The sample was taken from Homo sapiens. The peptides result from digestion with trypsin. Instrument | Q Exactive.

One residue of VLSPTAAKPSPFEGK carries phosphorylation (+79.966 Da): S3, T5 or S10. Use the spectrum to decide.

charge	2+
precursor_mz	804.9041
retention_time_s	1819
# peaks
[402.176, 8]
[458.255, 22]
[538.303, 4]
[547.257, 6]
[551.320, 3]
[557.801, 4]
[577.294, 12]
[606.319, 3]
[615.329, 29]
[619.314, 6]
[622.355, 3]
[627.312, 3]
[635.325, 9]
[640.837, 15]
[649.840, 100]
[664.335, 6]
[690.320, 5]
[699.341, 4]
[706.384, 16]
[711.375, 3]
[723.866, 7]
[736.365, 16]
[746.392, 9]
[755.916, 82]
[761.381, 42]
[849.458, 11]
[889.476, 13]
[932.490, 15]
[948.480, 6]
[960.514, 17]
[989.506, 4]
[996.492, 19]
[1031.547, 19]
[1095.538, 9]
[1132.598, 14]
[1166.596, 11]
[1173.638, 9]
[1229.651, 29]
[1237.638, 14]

The modification is on S3: VLS(ph)PTAAKPSPFEGK. When tested against y12 2+ at 615.329, y11 at 1132.598 and y12 at 1229.651, the placement at S3 holds and the placement at T5 does not. S3 fits y12 2+ at 615.329, y7 at 761.381 and y12 at 1229.651; the alternative, S10, fails to.

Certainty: confident, 99%
Interpreted peaks: b6-H3PO4 at 551.320, y11-H2O 2+ at 557.801, y5 at 577.294, y12-H2O 2+ at 606.319, y12 2+ at 615.329, b7-H3PO4 at 622.355, y13-H3PO4 2+ at 649.840, y6 at 664.335, y13-NH3 2+ at 690.320, y14-H3PO4 2+ at 706.384, precursor-H3PO4 2+ at 755.916, y7 at 761.381, y8 at 889.476, y9 at 960.514, y10 at 1031.547, y11 at 1132.598, y12 at 1229.651